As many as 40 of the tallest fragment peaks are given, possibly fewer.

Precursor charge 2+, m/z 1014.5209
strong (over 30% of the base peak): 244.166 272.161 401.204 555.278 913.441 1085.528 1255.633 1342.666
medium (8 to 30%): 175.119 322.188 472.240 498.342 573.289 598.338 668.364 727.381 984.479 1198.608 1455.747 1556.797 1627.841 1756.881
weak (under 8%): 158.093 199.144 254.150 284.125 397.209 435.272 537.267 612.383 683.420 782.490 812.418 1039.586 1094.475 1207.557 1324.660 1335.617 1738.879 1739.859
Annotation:
- y12, 1342.666
- a2, 244.166
- b5-H2O, 555.278
- b2, 272.161
- b3, 401.204
- y11, 1255.633
- y9, 1085.528
- y7, 913.441
- y13, 1455.747
- b6-H2O, 668.364
- b4, 472.240
- y8, 984.479
- y14, 1556.797
- y16, 1756.881
- y15, 1627.841
- b5, 573.289
- y4, 598.338
- y5, 727.381
- y1, 175.119
- y10, 1198.608
- y2, 322.188
- y1-NH3, 158.093
- y3, 435.272
- b2-H2O, 254.150
- b8-H2O, 812.418
- y12-H2O, 1324.660
- y16-NH3, 1739.859
- y16-H2O, 1738.879
First choice: [+57.0215]-TLEATISGLTAGEEYIFR 65%
Precursor neutral mass: 2027.027 Da

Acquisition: The origin of the sample is Sus scrofa domesticus. Recorded for this sample: material: decellularized heart extracellular matrix hydrogel. Proteins were subjected to digestion with trypsin. Instrument: Q Exactive HF; fragmentation: HCD.